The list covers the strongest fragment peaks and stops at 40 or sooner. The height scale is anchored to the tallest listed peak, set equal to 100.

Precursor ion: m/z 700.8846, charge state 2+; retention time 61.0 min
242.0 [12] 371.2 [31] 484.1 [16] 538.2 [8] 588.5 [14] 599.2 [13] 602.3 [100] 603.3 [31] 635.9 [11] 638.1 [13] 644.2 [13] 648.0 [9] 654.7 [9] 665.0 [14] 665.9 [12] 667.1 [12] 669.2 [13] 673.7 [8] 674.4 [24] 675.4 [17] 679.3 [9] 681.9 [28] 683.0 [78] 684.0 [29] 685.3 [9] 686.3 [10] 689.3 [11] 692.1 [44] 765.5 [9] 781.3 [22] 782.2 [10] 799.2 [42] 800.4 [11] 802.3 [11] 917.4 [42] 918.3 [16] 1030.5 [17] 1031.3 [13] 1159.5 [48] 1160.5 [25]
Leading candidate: IQEIDTVPGTSLK
Match probability: 99%
Modifications: none; Formula: C61H105N15O22; Mass error: -0.9 ppm; Share of listed intensity explained: 58%; Bonds covered: 5 of 12; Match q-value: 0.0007; Residues the ladder does not order: I1-Q2, T6-V7, P8-K13
Interpreted peaks: y6 = 602.3; y11 = 1159.5; prec-H2O++ = 692.1; y9 = 917.4; b7 = 799.2; y6 iso1 = 603.3; b3 = 371.2; y11 iso1 = 1160.5; b7-H2O = 781.3; y10 = 1030.5; y9 iso1 = 918.3; b4 = 484.1; b5 = 599.2; y10 iso1 = 1031.3; b2 = 242.0; y8 = 802.3; b7 iso1 = 800.4; b7-H2O iso1 = 782.2

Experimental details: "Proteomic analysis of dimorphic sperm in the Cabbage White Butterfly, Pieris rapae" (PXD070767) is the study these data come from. Species sampled: Pieris rapae rapae. The sample: health: wild-caught adult male. The protein sample was treated with trypsin for digestion. MS instrument: Orbitrap Fusion Lumos | fragmentation: CID. Low-resolution MS/MS; allow 0.5 m/z on fragment masses.